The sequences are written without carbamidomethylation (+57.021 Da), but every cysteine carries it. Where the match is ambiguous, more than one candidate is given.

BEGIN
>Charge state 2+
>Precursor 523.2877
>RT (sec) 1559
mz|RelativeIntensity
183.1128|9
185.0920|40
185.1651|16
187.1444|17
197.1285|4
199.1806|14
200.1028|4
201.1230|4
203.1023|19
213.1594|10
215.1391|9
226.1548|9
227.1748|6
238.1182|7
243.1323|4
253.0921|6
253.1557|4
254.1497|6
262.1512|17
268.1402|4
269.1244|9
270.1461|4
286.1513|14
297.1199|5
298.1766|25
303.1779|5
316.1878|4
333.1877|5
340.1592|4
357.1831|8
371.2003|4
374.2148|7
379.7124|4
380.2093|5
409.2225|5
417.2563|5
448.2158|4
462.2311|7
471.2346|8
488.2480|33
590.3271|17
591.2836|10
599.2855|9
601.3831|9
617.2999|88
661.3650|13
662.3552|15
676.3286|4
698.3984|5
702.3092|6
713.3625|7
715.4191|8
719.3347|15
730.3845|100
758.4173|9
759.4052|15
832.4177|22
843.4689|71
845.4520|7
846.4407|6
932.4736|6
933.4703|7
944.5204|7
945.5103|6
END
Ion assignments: b2-H2O+ at 185.0920, int(TL-CO) at 187.1444, int(TL-H2O) at 197.1285, int(LL-CO) at 199.1806, int(AQ) at 200.1028, b2+ at 203.1023, int(TL) at 215.1391, int(LL) at 227.1748, int(LE) at 243.1323, y2-NH3+ at 286.1513, b3-H2O+ at 298.1766, y2+ at 303.1779, b3+ at 316.1878, y3+ at 374.2148, y4-NH3+ at 471.2346, y5-H2O+ at 599.2855, y5+ at 617.2999, y6-NH3+ at 713.3625, y6+ at 730.3845, y7+ at 843.4689, y8+ at 944.5204
Likeliest peptide: TTLLENAQR - 99%
Modified residues: none | Intensity explained: 55% | Bonds covered: 6 of 8 | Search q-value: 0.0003 | Precursor neutral mass: 1044.561 Da | Residues whose order the peaks leave open: E5-N6, Q8-R9

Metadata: Protease used: trypsin. The instrument was Q Exactive, and the fragmentation method was HCD.